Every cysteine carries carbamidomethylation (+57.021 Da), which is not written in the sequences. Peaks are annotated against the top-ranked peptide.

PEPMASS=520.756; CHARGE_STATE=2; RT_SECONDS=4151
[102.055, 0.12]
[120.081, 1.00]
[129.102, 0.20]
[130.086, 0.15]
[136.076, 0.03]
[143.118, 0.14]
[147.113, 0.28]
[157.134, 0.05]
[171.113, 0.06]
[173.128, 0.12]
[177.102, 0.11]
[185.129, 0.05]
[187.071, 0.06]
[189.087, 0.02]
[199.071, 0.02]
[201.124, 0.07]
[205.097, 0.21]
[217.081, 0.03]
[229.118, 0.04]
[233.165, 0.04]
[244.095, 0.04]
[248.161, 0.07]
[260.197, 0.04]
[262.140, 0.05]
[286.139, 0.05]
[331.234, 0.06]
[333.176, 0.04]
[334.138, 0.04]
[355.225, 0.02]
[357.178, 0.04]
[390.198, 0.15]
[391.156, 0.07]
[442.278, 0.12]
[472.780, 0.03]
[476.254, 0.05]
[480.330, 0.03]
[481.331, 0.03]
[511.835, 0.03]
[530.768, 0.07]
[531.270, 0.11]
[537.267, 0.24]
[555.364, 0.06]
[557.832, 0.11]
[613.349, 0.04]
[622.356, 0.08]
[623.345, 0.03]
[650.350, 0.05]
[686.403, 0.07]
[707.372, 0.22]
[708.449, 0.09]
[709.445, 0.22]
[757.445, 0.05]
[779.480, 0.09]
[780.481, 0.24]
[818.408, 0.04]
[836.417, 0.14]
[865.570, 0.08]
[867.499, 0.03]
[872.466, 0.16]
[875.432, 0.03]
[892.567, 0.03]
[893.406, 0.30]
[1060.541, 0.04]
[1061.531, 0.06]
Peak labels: 147.11 (y1 +K); 262.14 (y2 +D); 333.18 (y3 +A); 390.20 (y4 +G); 537.27 (y5 +F); 650.35 (y6 +I); 707.37 (y7 +G); 836.42 (y8 +E); 205.10 (b2 +FG); 334.14 (b3 +E); 129.10 (y1-H2O); 130.09 (y1-NH3); 818.41 (y8-H2O); 875.43 (y9-H2O); 177.10 (a2); 143.12 (internal-GI-CO); 171.11 (internal-GI); 187.07 (internal-GE); 244.10 (internal-GEG); 357.18 (internal-GEGI); 102.06 (immonium E); 120.08 (immonium F)
Putative IDs:
1. FGEGIFGADK (0.99)
Modifications: none; Chemical formula: C48H69N11O15; Calculated mass: 1039.4975 Da; Explained intensity: 53%; Cleavages seen: 8 of 9; Neutral mass: 1039.497 Da; Stretches of unproven order: F1-G2

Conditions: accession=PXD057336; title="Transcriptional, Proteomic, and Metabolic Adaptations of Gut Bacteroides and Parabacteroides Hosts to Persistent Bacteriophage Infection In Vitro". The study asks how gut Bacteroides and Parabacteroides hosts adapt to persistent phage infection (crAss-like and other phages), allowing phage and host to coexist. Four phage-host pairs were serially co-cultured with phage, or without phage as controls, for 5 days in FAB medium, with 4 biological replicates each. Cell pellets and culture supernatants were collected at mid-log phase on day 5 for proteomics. The proteins underwent trypsin digestion. Spectra were recorded on Orbitrap Exploris 480 using HCD fragmentation.